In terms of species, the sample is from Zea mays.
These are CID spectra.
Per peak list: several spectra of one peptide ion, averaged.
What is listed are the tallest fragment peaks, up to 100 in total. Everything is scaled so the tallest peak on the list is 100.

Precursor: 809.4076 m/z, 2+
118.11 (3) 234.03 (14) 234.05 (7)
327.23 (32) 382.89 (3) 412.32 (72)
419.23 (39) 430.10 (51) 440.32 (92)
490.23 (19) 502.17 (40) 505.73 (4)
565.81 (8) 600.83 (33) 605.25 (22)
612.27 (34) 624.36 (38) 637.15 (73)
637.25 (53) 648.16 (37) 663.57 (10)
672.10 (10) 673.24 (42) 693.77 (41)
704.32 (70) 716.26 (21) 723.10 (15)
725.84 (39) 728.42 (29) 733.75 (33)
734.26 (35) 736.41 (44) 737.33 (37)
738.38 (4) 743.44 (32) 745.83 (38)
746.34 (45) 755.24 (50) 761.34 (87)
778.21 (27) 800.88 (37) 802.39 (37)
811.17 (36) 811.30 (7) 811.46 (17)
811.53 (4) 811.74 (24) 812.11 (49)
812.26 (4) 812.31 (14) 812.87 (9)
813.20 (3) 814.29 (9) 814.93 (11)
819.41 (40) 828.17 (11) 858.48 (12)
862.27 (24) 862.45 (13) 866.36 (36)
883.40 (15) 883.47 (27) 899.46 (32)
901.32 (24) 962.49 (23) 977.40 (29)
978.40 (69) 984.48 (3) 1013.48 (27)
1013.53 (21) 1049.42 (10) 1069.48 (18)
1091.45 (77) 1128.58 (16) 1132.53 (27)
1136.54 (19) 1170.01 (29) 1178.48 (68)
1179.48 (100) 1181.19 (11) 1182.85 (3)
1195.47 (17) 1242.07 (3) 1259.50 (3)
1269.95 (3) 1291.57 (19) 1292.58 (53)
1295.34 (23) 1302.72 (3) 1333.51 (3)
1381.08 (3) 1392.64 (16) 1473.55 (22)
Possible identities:
#1 KVVISNSEGVDEADR (confident)
PTMs: none
Intensity explained: 28%
Backbone bonds with an ion: 9 of 14
Order taken from the database: K1-V3, E12-R15
Interpreted peaks: 327.23 b3+ | 412.32 a4+ | 440.32 b4+ | 490.23 y4+ | 605.25 y5+ | 624.36 b6-NH3+ | 704.32 y6+ | 728.42 b7+ | 761.34 y7+ | 800.88 prec-NH3++ | 977.40 y9+ | 1013.53 b10+ | 1091.45 y10+ | 1128.58 b11+ | 1178.48 y11+ | 1291.57 y12+